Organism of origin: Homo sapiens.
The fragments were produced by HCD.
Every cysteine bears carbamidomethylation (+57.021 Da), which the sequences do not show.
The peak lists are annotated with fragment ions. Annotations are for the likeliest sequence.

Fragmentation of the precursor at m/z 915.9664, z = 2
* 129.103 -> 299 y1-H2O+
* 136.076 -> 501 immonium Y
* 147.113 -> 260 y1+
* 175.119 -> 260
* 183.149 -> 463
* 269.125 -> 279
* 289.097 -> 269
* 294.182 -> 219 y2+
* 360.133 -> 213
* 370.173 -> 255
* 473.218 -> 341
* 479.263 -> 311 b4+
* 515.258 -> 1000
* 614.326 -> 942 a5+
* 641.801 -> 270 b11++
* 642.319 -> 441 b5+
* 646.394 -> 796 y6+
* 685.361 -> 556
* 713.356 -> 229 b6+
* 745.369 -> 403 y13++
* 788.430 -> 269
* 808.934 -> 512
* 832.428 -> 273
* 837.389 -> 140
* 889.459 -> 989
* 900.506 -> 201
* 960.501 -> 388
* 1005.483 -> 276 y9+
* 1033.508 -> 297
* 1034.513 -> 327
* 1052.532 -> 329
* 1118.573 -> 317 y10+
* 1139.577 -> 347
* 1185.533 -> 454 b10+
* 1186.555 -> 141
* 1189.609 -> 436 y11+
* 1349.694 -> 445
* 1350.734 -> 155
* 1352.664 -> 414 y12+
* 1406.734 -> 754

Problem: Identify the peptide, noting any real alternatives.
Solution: VLEHYALEDDPLAAFK
Confidence in the match: 99%

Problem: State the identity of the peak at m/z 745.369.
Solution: Ion: y13++. m/z: 745.369. Corresponds to the last 13 residues (HYALEDDPLAAFK), charge 2+.

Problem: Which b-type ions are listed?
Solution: b4, b5, b6, b10 and b11.

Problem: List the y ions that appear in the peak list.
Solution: y1, y2, y6, y9, y10, y11, y12 and y13.

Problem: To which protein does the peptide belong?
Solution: Mitochondrial import inner membrane translocase subunit TIM50 (TIMM50, Q3ZCQ8), residues 297 to 312.